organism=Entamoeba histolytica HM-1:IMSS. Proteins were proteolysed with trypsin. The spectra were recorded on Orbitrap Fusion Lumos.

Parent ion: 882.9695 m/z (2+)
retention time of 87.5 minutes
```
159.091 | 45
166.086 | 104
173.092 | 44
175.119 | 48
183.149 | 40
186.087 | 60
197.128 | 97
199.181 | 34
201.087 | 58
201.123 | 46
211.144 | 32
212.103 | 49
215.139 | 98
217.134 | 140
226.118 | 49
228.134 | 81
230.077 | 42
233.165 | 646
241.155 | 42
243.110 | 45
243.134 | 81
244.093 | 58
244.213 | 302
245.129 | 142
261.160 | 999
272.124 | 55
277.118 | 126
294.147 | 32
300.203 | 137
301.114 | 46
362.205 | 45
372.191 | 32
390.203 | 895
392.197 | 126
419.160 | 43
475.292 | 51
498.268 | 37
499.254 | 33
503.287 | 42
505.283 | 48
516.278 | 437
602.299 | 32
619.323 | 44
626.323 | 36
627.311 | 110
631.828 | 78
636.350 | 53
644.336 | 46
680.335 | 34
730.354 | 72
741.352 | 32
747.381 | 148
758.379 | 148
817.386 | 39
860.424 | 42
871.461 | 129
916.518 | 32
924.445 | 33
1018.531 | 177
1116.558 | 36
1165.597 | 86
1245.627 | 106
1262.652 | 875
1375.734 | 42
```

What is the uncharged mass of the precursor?
It is 1763.924 Da, since (m/z − 1.00728) × 2 gives that value.

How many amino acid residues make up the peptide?
Length: 15 residues.

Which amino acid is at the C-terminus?
It is lysine (K).

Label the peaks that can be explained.
261.160 b2 | 390.203 b3 | 1262.652 y11 | 233.165 a2 | 516.278 y5 | 1018.531 y9 | 747.381 internal PFFLNQ | 758.379 y7 | 245.129 internal PF | 217.134 internal PF-28 | 871.461 y8 | 392.197 internal PFF | 277.118 internal FE | 627.311 y6-17 | 1245.627 y11-17 | 215.139 internal EI-28 | 1165.597 y10 | 228.134 internal LN | 243.134 internal EI | 631.828 y11(2+) | 186.087 internal AN | 475.292 a4 | 226.118 internal QP | 505.283 internal IPFF | 644.336 y6 | 362.205 a3 | 243.110 internal NQ | 619.323 internal PFFLN | 503.287 b4 | 1375.734 y12 | 183.149 internal IP-28 | 498.268 y5-18 | 626.323 y6-18 | 499.254 y5-17 | 372.191 b3-18 | 211.144 internal IP | 741.352 y7-17

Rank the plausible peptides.
LFEIPFFLNQPSANK
Assignment confidence: 0.95